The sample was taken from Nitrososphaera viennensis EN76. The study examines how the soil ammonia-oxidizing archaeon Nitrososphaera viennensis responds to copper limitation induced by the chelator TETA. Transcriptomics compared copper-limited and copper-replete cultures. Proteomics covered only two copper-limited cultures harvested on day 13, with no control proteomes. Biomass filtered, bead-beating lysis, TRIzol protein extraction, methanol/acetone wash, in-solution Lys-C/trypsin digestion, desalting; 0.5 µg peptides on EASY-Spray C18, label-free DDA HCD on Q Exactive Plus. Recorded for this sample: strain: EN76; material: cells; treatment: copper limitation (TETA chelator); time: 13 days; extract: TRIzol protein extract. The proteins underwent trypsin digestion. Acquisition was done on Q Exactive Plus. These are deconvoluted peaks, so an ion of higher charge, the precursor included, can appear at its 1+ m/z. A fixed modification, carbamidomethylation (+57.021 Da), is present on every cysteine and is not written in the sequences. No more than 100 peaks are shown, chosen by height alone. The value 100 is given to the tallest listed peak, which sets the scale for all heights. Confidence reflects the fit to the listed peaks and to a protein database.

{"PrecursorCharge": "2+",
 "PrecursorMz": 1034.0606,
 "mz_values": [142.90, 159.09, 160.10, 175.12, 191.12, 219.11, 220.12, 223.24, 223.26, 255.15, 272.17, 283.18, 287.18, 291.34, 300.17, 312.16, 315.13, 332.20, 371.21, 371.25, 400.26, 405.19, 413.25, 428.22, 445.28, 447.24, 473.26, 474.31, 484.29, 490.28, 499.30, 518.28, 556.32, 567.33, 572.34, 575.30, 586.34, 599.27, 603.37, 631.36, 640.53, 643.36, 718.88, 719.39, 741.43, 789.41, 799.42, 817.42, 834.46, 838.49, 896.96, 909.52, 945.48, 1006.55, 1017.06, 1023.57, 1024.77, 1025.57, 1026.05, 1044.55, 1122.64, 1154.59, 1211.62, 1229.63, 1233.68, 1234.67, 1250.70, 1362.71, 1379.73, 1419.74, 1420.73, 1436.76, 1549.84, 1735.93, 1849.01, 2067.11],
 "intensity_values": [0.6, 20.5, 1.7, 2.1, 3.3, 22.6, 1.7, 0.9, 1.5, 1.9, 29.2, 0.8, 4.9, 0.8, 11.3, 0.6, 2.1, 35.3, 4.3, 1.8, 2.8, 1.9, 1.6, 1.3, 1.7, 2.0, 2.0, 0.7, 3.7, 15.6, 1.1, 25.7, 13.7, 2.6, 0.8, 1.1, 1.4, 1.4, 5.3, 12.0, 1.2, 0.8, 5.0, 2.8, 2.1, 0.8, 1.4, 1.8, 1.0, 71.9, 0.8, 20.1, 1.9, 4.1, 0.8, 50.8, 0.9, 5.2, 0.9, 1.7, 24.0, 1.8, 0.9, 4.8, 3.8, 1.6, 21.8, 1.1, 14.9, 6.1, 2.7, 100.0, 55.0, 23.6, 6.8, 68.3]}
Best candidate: FALWLGEQVNAPGKGQVPR
P(correct): 99%
Theoretical neutral mass: 2066.1061 Da; Precursor mass error: +0.2 ppm; Share of listed intensity explained: 93%; Cleavages seen: 15 of 18; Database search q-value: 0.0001; From protein: Zinc-ribbon domain-containing protein (NVIE_022590, A0A060HSS6); Residues: 32-50; Organism: Nitrososphaera viennensis; Neutral mass: 2066.107 Da
Peak labels: 159.09 -> imm(W), 160.10 -> imm(W) 13C, 175.12 -> y(1), 191.12 -> a(2), 219.11 -> b(2), 220.12 -> b(2) 13C, 255.15 -> y(2)-NH3, 272.17 -> y(2), 283.18 -> internal PGK, 300.17 -> internal LW, 315.13 -> internal GEQ, 332.20 -> b(3), 371.21 -> internal ALW, 413.25 -> internal LWL, 484.29 -> internal ALWL, 490.28 -> a(4), 499.30 -> y(4), 518.28 -> b(4), 556.32 -> y(5), 567.33 -> internal PGKGQV, 603.37 -> a(5), 631.36 -> b(5), 718.88 -> y(14)++, 741.43 -> y(7), 799.42 -> b(7)-H2O, 817.42 -> b(7), 838.49 -> y(8), 909.52 -> y(9), 945.48 -> b(8), 1006.55 -> y(10)-NH3, 1023.57 -> y(10), 1044.55 -> b(9), 1122.64 -> y(11), 1211.62 -> b(11)-H2O, 1229.63 -> b(11), 1233.68 -> y(12)-NH3, 1250.70 -> y(12), 1362.71 -> y(13)-NH3, 1379.73 -> y(13), 1419.74 -> y(14)-NH3, 1436.76 -> y(14), 1549.84 -> y(15), 1735.93 -> y(16), 1849.01 -> y(17), 2067.11 -> precursor